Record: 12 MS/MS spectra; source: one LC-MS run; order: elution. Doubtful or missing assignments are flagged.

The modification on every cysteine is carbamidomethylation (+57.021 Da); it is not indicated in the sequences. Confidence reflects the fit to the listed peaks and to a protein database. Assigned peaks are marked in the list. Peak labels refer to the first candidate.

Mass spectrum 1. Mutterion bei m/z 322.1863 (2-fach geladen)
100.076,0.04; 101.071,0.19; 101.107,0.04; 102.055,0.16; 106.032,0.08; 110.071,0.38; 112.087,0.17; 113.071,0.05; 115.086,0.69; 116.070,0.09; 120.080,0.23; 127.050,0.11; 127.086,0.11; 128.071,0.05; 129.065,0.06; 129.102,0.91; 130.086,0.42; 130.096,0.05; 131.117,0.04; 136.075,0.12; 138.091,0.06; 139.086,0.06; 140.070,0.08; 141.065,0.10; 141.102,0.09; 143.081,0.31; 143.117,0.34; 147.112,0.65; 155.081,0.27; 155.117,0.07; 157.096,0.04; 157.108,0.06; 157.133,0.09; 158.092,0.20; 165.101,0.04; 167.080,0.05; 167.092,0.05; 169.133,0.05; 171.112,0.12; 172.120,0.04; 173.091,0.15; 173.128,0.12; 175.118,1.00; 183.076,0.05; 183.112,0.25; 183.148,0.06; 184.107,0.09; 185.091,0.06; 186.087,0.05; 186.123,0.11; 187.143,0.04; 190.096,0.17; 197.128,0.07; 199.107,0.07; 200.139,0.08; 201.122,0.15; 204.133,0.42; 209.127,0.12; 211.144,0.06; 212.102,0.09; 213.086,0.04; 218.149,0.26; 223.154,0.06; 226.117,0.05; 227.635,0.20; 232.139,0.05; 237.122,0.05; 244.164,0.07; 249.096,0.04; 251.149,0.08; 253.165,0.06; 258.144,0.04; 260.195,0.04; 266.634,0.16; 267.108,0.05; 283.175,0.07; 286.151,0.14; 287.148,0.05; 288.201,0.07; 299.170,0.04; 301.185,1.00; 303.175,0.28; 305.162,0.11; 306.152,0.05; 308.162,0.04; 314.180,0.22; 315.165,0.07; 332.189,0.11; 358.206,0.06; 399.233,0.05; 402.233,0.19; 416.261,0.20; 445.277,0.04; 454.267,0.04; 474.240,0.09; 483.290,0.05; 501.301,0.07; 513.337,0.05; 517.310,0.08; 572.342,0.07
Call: unidentified

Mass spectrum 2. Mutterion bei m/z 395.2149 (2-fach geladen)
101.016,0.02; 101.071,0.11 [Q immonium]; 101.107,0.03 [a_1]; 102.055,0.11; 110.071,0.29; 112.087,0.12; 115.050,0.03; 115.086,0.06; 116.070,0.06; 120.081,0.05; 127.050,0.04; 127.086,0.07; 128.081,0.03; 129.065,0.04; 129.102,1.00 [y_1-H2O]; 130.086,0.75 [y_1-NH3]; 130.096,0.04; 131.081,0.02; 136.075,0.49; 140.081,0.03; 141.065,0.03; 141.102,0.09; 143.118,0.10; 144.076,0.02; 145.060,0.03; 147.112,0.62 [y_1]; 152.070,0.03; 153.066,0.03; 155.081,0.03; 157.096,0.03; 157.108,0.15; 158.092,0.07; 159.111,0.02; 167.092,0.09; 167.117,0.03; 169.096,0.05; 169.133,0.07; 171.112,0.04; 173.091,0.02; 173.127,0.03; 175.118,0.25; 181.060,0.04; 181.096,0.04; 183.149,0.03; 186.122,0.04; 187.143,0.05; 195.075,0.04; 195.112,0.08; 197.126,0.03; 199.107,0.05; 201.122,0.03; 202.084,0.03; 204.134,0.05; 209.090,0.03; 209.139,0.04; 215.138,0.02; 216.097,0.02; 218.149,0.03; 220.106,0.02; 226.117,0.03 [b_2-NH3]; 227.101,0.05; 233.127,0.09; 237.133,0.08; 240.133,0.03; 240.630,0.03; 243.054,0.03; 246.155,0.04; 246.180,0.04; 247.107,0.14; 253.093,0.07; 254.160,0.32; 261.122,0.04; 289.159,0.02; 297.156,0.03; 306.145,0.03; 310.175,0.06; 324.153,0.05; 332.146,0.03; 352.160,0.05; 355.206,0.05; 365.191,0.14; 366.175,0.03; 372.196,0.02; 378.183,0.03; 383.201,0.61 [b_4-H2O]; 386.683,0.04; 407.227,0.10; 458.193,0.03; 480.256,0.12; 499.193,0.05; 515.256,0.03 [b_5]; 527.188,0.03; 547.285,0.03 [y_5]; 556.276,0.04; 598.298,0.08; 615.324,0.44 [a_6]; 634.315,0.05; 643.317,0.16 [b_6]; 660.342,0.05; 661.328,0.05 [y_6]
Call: KNTGNQK
Reliability: very low

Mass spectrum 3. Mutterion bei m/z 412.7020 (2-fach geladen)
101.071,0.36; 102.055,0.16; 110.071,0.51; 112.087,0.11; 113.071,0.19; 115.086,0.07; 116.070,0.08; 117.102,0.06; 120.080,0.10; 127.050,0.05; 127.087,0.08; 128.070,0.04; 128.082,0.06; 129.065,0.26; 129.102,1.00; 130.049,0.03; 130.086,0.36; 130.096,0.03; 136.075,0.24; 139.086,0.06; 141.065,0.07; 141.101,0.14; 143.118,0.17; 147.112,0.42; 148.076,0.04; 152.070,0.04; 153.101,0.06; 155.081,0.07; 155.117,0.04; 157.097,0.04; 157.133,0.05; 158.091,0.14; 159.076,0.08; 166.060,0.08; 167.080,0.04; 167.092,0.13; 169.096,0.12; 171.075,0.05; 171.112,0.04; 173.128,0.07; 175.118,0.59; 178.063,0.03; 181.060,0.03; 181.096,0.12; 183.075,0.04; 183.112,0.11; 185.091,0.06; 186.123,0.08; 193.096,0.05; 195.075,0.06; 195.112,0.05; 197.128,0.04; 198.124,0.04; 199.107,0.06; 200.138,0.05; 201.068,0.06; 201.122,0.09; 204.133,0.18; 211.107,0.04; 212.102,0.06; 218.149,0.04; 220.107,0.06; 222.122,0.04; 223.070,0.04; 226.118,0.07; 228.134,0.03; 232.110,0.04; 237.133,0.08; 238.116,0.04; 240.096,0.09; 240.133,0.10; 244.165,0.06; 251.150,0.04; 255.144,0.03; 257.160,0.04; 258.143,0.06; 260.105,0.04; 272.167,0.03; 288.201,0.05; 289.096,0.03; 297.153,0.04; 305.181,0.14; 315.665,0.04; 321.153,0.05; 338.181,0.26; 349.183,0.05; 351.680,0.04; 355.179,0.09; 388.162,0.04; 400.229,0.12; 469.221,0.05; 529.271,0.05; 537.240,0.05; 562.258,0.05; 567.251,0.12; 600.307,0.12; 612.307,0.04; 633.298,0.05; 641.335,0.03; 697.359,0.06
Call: unassigned

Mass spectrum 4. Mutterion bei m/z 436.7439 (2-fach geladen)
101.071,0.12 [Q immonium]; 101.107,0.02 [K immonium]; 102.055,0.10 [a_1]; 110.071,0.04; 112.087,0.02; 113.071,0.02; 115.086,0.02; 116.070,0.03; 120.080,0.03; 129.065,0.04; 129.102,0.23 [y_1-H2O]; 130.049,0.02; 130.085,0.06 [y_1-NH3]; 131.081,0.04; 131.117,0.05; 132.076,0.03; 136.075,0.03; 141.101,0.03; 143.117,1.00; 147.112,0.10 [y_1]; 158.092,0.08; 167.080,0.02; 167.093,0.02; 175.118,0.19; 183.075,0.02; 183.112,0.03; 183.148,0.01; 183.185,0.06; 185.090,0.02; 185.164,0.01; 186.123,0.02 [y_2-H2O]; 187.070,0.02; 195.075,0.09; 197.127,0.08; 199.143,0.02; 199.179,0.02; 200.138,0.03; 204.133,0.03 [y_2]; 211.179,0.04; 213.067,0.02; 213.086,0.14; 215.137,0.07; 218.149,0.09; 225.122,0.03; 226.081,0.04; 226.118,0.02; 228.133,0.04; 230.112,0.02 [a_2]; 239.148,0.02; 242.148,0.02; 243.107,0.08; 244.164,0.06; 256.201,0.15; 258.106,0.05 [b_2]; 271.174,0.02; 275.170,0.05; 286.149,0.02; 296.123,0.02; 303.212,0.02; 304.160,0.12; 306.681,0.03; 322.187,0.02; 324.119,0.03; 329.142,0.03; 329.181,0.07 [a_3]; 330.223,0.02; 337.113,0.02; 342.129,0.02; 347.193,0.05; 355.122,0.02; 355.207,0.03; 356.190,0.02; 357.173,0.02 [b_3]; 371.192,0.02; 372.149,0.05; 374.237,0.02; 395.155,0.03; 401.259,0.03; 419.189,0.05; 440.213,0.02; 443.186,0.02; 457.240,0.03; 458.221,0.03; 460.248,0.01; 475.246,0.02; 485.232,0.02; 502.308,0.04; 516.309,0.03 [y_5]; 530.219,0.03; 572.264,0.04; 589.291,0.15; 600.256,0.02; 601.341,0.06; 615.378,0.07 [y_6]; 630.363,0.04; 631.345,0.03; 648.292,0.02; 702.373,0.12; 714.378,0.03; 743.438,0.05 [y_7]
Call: EQVALQGK
Reliability: low
Not ruled out: AGEVLVER - very low
More than one sequence is compatible with the scan.

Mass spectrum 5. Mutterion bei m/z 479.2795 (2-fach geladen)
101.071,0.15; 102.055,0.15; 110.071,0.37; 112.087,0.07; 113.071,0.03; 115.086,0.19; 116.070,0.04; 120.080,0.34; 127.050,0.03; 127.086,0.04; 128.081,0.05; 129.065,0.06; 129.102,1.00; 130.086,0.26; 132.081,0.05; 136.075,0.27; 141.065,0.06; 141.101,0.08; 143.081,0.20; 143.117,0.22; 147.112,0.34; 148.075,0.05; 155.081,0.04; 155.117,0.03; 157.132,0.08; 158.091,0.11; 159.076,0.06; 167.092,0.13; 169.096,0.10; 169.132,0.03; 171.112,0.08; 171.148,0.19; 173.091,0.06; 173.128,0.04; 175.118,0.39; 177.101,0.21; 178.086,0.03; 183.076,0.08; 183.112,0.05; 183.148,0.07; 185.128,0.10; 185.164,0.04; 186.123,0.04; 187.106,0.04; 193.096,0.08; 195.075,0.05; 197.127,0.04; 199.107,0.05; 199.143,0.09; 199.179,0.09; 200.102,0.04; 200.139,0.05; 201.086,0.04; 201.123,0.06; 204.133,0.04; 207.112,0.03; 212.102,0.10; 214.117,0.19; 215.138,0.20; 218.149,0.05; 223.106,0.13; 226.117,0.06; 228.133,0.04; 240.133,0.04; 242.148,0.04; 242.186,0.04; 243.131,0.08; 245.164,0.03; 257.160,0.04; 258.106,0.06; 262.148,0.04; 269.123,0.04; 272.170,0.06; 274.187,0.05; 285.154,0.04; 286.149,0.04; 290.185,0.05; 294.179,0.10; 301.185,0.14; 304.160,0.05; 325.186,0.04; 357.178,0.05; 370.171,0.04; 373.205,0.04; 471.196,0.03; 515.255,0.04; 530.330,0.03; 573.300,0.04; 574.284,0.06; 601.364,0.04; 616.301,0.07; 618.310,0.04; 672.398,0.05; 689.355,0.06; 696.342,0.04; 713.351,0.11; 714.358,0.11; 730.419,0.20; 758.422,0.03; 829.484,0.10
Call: none found

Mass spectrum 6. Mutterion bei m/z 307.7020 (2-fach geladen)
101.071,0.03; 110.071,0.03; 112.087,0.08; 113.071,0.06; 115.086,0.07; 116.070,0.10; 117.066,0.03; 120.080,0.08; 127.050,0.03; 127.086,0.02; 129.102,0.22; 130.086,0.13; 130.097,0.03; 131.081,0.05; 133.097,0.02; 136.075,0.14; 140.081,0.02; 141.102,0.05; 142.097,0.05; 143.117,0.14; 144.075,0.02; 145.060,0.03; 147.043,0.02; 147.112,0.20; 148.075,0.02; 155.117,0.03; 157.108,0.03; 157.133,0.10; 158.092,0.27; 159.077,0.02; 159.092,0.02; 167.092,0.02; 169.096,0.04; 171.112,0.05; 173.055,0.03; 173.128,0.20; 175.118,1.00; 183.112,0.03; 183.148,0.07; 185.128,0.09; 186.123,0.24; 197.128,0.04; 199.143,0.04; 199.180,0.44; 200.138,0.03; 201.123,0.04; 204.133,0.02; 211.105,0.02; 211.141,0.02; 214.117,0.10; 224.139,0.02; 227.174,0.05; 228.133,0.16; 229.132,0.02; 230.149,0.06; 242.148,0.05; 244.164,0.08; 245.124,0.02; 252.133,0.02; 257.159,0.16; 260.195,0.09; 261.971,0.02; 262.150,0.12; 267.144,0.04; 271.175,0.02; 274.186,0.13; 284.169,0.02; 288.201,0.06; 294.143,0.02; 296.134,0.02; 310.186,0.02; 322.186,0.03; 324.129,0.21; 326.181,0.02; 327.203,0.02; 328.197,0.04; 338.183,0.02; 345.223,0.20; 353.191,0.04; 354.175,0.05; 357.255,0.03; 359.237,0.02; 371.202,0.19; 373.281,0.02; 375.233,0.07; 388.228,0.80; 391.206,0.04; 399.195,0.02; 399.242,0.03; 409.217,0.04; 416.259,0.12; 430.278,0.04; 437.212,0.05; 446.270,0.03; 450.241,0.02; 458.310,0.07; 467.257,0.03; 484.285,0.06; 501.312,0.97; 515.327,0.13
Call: no reliable match

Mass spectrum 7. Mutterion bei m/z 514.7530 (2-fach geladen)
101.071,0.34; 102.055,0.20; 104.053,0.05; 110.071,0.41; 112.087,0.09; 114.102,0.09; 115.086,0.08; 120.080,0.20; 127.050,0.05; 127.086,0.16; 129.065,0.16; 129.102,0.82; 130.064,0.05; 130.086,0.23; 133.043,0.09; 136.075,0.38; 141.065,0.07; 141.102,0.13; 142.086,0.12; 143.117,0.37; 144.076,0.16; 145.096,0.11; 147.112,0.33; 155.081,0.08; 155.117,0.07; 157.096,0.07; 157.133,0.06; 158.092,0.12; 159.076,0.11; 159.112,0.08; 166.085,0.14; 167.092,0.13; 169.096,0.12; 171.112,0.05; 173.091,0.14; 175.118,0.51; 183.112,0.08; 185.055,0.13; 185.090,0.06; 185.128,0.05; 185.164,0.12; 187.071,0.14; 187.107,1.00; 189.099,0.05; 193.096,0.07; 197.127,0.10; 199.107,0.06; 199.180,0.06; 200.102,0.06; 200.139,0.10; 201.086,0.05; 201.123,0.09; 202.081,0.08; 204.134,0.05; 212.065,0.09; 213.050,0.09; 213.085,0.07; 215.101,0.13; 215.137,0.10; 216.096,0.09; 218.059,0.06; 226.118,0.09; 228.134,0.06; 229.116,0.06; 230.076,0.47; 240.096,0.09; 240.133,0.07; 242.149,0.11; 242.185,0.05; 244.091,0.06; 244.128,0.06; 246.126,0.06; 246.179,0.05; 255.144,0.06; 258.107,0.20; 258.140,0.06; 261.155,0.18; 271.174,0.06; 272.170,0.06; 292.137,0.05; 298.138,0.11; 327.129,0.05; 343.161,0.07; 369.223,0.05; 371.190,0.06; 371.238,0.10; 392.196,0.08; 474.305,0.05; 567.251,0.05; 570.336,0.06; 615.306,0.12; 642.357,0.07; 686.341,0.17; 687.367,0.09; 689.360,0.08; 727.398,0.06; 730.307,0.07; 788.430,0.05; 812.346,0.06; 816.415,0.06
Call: unknown

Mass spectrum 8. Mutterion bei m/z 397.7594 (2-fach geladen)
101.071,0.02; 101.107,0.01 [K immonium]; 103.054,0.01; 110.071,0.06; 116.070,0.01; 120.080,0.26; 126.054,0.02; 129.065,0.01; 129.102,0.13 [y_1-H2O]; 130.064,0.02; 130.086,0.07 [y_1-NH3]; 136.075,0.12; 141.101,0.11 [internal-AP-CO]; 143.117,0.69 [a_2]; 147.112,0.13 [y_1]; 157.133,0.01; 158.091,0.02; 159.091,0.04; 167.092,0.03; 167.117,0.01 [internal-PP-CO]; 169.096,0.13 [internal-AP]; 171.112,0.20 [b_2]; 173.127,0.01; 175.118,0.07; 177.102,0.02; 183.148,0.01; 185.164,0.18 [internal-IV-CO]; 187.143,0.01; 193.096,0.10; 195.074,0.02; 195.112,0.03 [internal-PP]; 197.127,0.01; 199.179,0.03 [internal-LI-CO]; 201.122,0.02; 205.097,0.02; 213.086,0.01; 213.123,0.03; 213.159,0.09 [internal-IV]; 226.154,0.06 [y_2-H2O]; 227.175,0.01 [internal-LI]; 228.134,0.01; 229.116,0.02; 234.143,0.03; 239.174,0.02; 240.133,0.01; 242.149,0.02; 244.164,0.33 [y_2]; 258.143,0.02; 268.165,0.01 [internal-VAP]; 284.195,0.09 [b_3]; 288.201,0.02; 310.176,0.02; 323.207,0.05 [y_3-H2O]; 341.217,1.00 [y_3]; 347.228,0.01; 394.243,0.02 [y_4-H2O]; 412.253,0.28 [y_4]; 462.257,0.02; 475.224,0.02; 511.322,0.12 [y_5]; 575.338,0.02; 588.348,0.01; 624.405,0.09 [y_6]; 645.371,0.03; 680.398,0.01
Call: GLIVAPPK
Reliability: high

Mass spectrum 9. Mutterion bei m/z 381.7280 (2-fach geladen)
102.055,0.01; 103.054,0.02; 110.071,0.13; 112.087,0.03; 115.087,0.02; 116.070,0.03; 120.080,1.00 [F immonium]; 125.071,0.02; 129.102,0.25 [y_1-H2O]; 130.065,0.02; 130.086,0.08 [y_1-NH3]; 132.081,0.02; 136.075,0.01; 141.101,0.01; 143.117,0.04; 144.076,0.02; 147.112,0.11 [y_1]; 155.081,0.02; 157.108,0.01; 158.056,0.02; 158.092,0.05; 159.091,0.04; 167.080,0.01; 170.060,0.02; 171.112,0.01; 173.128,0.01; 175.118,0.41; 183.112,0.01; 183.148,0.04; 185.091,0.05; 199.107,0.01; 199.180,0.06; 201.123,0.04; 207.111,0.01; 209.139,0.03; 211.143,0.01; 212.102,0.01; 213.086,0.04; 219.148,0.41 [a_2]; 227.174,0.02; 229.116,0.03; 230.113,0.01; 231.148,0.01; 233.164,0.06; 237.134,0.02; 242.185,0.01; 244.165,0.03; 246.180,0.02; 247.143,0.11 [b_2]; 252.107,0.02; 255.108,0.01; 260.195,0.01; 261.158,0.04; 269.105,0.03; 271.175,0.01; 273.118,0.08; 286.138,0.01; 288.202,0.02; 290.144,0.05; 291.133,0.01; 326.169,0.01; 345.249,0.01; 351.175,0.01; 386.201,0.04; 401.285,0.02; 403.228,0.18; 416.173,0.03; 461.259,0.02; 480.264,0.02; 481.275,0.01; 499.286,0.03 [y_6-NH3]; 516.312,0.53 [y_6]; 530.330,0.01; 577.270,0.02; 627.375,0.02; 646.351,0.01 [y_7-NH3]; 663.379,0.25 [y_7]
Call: VFALAGGK
Reliability: low
Not ruled out: VFLAAGGK - very low
These differ by one swap of neighbours.

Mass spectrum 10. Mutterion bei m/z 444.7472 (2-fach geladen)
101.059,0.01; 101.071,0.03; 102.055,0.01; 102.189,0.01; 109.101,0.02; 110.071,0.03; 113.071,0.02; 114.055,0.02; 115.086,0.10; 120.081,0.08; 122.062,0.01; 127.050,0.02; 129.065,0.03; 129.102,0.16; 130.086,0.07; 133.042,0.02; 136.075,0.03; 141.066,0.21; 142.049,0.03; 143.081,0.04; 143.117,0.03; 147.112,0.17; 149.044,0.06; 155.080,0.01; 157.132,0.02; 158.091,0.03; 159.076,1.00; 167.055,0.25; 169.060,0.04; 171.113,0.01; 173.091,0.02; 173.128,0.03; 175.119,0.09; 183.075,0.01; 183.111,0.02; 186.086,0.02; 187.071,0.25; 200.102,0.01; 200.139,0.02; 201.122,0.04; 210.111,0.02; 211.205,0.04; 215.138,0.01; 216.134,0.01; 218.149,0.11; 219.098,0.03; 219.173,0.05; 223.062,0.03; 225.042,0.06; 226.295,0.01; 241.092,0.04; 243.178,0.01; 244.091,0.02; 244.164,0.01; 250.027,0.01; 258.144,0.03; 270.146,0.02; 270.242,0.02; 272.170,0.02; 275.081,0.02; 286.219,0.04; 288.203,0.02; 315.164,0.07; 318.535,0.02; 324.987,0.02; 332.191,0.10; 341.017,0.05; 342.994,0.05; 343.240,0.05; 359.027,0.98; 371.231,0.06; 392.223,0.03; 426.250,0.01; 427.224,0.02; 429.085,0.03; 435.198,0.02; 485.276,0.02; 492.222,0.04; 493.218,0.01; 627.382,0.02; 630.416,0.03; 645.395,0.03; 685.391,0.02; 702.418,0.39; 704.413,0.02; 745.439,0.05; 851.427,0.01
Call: no peptide assigned

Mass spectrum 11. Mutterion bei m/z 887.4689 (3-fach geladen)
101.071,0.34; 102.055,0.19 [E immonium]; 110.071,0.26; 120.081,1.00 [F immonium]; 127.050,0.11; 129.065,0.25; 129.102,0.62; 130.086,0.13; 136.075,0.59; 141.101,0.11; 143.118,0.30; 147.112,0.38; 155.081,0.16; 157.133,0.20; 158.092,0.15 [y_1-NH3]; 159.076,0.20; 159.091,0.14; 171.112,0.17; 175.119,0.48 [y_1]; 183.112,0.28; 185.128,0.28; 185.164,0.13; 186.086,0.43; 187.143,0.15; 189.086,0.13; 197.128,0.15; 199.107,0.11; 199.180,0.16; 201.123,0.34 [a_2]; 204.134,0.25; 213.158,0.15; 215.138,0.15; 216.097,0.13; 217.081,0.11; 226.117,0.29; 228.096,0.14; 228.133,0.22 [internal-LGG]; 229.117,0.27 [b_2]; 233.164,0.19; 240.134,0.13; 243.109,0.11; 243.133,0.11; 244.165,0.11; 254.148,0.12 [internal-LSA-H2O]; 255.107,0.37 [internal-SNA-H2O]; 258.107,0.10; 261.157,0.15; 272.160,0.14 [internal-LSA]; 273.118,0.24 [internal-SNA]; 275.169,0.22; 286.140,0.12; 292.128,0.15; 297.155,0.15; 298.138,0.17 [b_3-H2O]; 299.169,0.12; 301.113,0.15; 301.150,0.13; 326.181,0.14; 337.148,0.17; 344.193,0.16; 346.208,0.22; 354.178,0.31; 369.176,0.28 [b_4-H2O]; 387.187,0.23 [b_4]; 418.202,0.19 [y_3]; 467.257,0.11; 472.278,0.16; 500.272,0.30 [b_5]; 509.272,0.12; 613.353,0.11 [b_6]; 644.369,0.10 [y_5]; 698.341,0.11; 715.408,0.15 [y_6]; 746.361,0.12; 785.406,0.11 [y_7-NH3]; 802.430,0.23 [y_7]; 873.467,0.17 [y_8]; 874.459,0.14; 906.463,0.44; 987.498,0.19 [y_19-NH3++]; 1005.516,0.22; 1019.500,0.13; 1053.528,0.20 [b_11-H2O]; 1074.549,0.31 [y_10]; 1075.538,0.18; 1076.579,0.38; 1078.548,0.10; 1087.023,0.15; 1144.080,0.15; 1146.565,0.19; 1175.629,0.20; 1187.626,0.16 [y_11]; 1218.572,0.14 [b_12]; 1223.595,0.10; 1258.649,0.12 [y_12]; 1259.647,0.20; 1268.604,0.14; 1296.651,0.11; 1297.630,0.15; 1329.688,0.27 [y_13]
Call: DLSALLGGETNFIAALSNASALLNER
Reliability: low
Not ruled out: DLSALLGGETNFIAALSNASALINER - low
Leucine and isoleucine cannot be told apart here.

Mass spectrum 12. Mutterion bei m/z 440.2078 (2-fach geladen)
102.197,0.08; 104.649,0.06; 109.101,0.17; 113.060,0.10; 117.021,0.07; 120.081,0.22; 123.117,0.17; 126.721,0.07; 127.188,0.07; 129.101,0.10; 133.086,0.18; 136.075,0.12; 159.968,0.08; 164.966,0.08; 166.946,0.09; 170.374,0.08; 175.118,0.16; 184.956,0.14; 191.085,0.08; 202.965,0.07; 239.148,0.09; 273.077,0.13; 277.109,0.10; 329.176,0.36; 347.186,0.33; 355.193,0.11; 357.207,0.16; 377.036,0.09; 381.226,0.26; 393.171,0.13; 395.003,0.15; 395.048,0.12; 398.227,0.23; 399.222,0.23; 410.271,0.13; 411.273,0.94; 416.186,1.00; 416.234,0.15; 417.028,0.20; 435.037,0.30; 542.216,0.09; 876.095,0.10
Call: none found

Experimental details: Digested with trypsin. The instrument was Q Exactive HF, and the fragmentation method was HCD.